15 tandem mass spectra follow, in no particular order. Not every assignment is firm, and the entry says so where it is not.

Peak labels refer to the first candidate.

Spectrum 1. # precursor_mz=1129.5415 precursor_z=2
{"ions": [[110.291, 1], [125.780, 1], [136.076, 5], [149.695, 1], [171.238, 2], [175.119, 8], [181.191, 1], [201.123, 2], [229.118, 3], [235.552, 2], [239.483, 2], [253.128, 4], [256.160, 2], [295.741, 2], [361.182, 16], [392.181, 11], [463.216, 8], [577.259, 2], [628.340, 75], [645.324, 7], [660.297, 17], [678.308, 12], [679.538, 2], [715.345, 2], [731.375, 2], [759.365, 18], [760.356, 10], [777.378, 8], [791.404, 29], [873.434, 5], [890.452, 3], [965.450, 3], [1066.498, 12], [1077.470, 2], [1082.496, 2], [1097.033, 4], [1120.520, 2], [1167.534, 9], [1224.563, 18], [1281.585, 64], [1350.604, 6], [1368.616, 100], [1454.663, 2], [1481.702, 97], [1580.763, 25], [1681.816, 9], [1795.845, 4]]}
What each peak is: -
Plausible peptides: unknown

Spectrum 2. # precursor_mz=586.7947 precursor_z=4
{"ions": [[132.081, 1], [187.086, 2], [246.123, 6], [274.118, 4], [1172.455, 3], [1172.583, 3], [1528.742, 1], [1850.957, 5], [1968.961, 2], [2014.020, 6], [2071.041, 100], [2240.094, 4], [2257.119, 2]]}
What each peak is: -
Plausible peptides: no peptide assigned

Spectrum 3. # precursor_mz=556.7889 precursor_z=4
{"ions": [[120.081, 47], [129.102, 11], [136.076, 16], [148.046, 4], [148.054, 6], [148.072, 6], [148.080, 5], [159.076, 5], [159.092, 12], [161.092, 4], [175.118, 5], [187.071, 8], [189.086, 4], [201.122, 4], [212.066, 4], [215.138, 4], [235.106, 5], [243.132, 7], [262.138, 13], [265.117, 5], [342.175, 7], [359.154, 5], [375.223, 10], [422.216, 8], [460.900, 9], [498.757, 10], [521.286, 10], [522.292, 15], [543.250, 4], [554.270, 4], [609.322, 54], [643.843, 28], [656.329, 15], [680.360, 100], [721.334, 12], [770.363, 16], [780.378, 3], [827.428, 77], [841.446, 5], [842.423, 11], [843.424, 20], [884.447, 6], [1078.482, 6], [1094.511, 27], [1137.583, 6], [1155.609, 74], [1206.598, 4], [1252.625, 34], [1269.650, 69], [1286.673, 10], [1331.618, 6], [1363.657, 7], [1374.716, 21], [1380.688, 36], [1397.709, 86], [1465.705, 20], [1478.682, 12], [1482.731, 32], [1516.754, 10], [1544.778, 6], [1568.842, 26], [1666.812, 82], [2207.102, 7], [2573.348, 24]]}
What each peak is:
680.36 → y6
1397.71 → b11
827.43 → y7
1155.61 → b9
1269.65 → b10
609.32 → y5
120.08 → immonium F
1380.69 → b11-NH3
1252.63 → b10-NH3
656.33 → b5
522.29 → y4
262.14 → y2
129.10 → y1-H2O
521.29 → b8^2+
375.22 → y3
342.18 → int. LNN
1544.78 → b12
159.08 → int. AS
235.11 → int. SF
841.45 → b6
543.25 → b4
201.12 → int. SL
Plausible peptides:
* EREQIK[+57.0215]SLNNQFASFIDK | 0.70
* other | 0.30

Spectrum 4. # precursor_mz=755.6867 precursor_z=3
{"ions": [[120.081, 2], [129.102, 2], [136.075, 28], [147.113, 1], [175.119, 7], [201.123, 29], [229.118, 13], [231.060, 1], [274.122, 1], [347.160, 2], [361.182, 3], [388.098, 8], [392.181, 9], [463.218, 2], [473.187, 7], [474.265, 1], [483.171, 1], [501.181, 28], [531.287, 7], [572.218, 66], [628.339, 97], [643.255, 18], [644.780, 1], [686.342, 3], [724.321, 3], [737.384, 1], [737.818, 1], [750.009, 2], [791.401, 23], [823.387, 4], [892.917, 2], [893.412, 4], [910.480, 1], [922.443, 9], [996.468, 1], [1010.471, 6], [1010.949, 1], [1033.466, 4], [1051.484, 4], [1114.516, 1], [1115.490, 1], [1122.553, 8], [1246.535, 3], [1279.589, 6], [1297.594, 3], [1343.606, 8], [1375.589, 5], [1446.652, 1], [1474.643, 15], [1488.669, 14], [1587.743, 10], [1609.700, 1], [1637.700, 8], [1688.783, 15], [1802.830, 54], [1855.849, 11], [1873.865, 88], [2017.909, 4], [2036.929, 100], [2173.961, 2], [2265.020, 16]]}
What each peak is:
2036.93 → y19
628.34 → y6
1873.87 → y18
1802.83 → y17
201.12 → a2
136.08 → immonium Y
791.40 → y7
1474.64 → b14
1688.78 → y16
1488.67 → y14
229.12 → b2
1855.85 → y18-H2O
1587.74 → y15
392.18 → b3
1637.70 → b15
175.12 → y1
531.29 → y5
893.41 → y17-NH3^2+
361.18 → y3
120.08 → immonium F
750.01 → precursor-NH3^3+
463.22 → b4
892.92 → y17-H2O^2+
1446.65 → a14
474.27 → y4
Plausible peptides:
* DLYANTVFSGGTTM[+15.9949]YPGIADR | 0.75
* other | 0.25

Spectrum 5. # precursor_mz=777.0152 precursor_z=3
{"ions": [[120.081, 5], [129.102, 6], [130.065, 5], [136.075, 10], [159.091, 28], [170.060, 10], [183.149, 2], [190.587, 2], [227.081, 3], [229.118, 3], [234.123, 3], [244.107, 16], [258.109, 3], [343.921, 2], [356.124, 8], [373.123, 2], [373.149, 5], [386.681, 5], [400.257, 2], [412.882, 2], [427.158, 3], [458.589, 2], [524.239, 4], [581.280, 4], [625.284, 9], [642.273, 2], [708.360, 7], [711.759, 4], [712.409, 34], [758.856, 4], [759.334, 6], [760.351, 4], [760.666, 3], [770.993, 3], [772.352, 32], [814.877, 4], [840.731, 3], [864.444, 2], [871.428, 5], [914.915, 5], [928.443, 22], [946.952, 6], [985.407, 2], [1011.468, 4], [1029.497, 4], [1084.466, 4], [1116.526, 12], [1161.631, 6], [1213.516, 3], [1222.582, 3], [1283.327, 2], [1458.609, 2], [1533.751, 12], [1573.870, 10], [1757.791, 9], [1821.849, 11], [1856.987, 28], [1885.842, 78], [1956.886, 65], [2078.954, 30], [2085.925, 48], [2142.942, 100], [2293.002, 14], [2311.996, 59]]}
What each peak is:
2142.94 → y20
1885.84 → y17
1956.89 → y18
2085.93 → y19
772.35 → y6
2078.95 → y20-CH4SO
159.09 → immonium W
928.44 → y8
244.11 → b2
1116.53 → y10
1821.85 → y17-CH4SO
136.08 → immonium Y
625.28 → y5
1757.79 → y15
708.36 → y6-CH4SO
129.10 → y1-H2O
120.08 → immonium F
373.15 → b3
386.68 → y6^2+
871.43 → y7
914.92 → y16^2+
1011.47 → y9-H2O
1029.50 → y9
524.24 → y4
1084.47 → b10
1213.52 → b11
229.12 → int. VE
258.11 → int. GEA
864.44 → y8-CH4SO
985.41 → b9
1458.61 → b14
Plausible peptides:
* WGEAGAEYVVESTGVFTTM[+15.9949]EK with a sodium ion in place of a proton (+21.982 Da) (unlocalised) | 0.90

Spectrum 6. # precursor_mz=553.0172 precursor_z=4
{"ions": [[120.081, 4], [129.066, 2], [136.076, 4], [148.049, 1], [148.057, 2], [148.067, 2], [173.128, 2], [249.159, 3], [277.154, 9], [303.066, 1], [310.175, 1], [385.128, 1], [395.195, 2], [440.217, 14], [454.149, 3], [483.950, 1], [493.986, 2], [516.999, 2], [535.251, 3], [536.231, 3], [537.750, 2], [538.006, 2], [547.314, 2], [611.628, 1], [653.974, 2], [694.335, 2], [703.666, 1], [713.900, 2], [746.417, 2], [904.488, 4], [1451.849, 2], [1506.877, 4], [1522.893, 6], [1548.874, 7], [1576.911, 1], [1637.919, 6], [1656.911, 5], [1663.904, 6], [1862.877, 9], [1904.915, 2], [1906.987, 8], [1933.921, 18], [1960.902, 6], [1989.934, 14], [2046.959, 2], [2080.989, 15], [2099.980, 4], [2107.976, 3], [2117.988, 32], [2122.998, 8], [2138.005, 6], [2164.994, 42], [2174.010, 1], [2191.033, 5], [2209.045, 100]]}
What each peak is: -
Plausible peptides: not identified

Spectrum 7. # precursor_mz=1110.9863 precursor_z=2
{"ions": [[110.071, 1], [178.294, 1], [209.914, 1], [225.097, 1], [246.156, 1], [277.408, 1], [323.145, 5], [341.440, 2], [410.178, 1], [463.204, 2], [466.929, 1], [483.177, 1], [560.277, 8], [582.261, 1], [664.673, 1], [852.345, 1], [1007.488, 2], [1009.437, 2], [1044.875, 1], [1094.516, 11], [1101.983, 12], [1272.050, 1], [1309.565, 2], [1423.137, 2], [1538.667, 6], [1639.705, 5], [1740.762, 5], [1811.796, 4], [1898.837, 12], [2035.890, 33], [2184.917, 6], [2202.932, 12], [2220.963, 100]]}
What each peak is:
2220.96 → precursor
2035.89 → y22
1898.84 → y21
1101.98 → precursor-H2O^2+
323.15 → b3
1811.80 → y20
1009.44 → y22-H2O^2+
110.07 → immonium H
410.18 → b4
Plausible peptides:
* GQHSSGSGQSPGHGQRGSGSGQSP | 0.60
* other | 0.40

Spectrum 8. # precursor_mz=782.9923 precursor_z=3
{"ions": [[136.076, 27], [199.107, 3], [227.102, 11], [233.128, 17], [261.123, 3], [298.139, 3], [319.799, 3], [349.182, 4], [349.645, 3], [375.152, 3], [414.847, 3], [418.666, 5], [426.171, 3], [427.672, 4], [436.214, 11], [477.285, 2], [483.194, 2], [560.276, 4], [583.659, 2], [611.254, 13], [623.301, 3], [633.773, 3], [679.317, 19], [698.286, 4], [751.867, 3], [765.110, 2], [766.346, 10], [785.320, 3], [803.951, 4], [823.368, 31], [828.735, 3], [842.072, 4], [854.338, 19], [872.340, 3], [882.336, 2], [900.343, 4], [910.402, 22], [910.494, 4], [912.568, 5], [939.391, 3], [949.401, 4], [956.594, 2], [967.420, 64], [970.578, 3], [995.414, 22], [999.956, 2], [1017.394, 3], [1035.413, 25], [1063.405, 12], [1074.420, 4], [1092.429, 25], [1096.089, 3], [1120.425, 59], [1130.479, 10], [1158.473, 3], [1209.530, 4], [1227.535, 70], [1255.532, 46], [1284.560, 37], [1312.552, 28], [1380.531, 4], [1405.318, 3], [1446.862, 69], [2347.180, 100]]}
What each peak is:
1227.54 → y12
967.42 → y10
1120.43 → b12
1284.56 → y13
823.37 → y8
136.08 → immonium Y
1035.41 → a11
1092.43 → a12
910.40 → y9
854.34 → b19-H2O^2+
679.32 → y6
233.13 → int. PY-CO
611.25 → b7
1063.41 → b11
436.21 → y4
1130.48 → y11
766.35 → y7
698.29 → b8
1209.53 → y12-H2O
349.18 → y3
949.40 → y10-H2O
900.34 → b10
1380.53 → b14
349.65 → b8^2+
261.12 → int. PY
426.17 → b5
633.77 → y13-H2O^2+
785.32 → b9
882.34 → b10-H2O
483.19 → b6
Plausible peptides:
* HGSGSGQSSS[+27.9949]YGPYGSGSGWSSSR | 0.45
* other | 0.55

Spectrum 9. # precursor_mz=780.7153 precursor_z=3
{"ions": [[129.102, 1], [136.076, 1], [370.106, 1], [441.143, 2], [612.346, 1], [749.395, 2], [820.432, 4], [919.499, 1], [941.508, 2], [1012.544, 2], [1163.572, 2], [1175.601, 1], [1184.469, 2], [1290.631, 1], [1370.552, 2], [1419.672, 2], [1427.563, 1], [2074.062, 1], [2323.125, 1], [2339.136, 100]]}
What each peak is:
1012.54 → y9
1419.67 → y12
941.51 → y8
1290.63 → y11
612.35 → y5
136.08 → immonium Y
2074.06 → y18
129.10 → y1-H2O
1175.60 → y10
Plausible peptides:
* HQ[+0.9840]ILEQ[+0.9840]AVEDYAETVHQLSK | 0.80
* other | 0.20

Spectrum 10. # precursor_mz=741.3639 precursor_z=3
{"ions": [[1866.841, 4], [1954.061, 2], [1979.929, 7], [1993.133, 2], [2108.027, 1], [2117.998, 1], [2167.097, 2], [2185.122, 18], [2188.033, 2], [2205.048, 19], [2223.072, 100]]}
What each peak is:
1979.93 → y17
1866.84 → y16
2108.03 → y18
Plausible peptides:
* NKLNDLEDALQQAKEDLAR plus a potassium ion in place of a proton (+37.956 Da), site not determined | 0.35
* other | 0.65

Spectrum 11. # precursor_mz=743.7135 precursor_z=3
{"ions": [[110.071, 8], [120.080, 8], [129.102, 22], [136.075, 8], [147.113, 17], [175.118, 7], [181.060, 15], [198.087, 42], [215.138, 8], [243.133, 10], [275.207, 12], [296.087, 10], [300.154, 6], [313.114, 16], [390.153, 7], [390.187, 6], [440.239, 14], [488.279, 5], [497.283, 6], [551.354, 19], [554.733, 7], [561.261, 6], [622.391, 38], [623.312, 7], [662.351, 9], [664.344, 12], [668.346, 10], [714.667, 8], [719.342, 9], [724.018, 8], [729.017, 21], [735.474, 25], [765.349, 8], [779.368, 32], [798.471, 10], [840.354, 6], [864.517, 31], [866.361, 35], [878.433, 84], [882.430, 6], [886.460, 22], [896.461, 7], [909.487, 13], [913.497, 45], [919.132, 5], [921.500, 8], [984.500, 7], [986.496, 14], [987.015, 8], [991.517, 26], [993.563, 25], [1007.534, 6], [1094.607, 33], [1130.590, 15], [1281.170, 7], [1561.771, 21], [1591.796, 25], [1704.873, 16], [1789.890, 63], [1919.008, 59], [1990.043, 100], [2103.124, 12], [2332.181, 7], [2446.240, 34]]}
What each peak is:
1789.89 → b15
1561.77 → b13
1130.59 → y9
440.24 → y3
986.50 → y16^2+
668.35 → y5
110.07 → immonium H
984.50 → b8
175.12 → y1
623.31 → y10^2+
Plausible peptides:
* TRLQQELDDLLVDLDHQR, carrying a sodium ion in place of a proton (+21.982 Da) at an undetermined site | 0.30
* other | 0.70

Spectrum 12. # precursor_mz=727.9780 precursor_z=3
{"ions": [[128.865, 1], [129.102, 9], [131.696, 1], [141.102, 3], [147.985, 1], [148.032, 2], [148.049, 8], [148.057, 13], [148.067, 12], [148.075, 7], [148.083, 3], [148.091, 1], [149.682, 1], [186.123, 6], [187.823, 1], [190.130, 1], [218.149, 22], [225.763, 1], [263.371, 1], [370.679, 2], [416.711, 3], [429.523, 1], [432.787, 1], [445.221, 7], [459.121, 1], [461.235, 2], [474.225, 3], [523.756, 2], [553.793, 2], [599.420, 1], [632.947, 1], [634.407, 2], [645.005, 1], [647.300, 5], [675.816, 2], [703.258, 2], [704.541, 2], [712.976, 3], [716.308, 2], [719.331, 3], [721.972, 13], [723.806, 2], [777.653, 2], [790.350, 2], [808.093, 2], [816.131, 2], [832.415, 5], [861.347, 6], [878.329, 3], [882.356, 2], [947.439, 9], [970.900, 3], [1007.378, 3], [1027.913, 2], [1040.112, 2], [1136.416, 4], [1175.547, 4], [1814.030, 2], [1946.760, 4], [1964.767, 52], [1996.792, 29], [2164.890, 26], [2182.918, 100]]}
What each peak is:
1964.77 → b19
1996.79 → y20
218.15 → y2
721.97 → precursor-H2O^3+
947.44 → y10
129.10 → y1-H2O
186.12 → int. GK
861.35 → b16^2+
832.42 → y9
647.30 → y7
1136.42 → b10
1946.76 → b19-H2O
1175.55 → y12
416.71 → y9^2+
474.23 → y10^2+
1007.38 → b9
878.33 → b8
523.76 → y11^2+
461.24 → y5
882.36 → y17-H2O^2+
Plausible peptides:
* K[+57.0215]GTGDC[+57.0215]SDEEVDGKADGADAK | 0.15
* [+57.0215]-KGTGDC[+57.0215]SDEEVDGKADGADAK | 0.10
* KGTGD[+57.0215]C[+57.0215]SDEEVDGKADGADAK | 0.05
* KGTGDC[+57.0215]SD[+57.0215]EEVDGKADGADAK | 0.05
* other | 0.65
Localization is not certain.

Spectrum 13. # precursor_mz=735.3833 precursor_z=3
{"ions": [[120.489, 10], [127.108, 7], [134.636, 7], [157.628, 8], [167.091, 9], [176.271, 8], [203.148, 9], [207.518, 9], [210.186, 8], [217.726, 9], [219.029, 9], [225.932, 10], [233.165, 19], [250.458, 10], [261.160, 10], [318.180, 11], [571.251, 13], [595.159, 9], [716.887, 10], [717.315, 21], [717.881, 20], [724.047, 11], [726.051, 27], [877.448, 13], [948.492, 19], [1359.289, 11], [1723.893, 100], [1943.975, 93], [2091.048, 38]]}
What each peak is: -
Plausible peptides: no peptide assigned

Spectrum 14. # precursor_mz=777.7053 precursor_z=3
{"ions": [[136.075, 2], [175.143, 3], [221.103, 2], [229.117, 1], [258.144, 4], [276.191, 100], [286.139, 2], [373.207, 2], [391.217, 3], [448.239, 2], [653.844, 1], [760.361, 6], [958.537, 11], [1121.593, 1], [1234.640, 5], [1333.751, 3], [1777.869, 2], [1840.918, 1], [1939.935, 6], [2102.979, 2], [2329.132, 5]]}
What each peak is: -
Plausible peptides: unknown

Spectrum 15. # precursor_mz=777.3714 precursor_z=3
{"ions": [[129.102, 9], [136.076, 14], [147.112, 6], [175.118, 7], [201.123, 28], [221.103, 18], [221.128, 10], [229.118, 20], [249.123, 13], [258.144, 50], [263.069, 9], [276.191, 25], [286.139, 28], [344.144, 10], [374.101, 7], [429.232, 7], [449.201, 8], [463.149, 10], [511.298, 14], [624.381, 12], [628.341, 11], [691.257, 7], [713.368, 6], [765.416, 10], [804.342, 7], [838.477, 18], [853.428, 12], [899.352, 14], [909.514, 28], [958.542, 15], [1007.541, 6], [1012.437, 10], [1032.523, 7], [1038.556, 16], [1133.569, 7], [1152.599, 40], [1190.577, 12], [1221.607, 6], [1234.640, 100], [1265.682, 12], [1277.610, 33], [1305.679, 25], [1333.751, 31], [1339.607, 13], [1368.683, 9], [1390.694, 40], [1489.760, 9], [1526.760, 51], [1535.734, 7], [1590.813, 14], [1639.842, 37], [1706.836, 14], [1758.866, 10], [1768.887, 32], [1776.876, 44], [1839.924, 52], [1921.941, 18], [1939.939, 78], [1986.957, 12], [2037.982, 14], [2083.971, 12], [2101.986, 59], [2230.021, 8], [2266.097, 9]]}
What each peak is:
2101.99 → y18
1839.92 → y16
1526.76 → y13
1152.60 → y10
1639.84 → y14
1768.89 → y15
201.12 → a2
286.14 → int. AS[+27.9949]V
909.51 → y8
229.12 → b2
838.48 → y7
1038.56 → y9
511.30 → y4
2037.98 → y18-CH4SO
1265.68 → y11
2083.97 → y18-H2O
624.38 → y5
1986.96 → y17
344.14 → b3
463.15 → int. EDM[+15.9949]A
129.10 → y1-H2O
691.26 → b6
804.34 → b7
147.11 → y1
Plausible peptides:
* VEDM[+15.9949]AELTC[+57.0215]LNEAS[+27.9949]VLHNLK | 0.90
PTMs: oxidation on M4, carbamidomethylation on C9 and formylation on S14; Order not fixed by the main ion series: V1-E2, T8-C9, S14-V15, H17-L19

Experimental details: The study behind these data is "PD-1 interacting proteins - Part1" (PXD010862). This sample is of Mus musculus origin. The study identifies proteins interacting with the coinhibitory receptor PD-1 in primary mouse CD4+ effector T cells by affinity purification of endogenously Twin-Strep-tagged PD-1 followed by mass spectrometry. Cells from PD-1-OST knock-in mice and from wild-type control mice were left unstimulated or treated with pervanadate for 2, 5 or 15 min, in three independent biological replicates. Digestion protease: trypsin. Acquired on Orbitrap Fusion Lumos. The peak lists were processed by MaxQuant, which moves fragments of known charge to their 1+ m/z.